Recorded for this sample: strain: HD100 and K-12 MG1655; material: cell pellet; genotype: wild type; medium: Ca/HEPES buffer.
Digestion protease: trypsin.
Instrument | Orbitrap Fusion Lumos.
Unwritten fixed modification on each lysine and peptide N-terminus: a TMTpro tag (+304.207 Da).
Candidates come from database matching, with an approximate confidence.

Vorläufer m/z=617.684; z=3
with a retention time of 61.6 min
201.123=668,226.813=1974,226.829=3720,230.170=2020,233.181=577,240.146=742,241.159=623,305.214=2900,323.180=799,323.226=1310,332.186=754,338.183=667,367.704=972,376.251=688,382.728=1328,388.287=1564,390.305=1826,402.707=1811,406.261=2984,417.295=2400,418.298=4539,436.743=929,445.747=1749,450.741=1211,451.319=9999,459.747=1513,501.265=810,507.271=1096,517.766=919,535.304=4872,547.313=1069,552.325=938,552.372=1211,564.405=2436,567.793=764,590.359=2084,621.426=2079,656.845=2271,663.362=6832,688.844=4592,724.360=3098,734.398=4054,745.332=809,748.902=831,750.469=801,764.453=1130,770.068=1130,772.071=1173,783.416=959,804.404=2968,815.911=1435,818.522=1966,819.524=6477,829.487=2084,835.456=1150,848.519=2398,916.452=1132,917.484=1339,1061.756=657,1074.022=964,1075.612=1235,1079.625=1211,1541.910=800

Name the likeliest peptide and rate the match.
DSPAELVAPDTK
Probability correct: 0.99
Runners-up: nothing close

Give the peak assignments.
* 305.214 = whole tag
* 382.728 = y4^2
* 451.319 = y1
* 507.271 = b2
* 552.372 = y2
* 764.453 = y4
* 804.404 = b5
* 917.484 = b6

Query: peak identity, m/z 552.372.
m/z 552.372 is due to y2, that is, the last 2 residues (TK), charge 1+.

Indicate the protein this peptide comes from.
Acetyl-CoA hydrolase/transferase family protein (Bd1620, Q6MMK7), residues 221 to 232.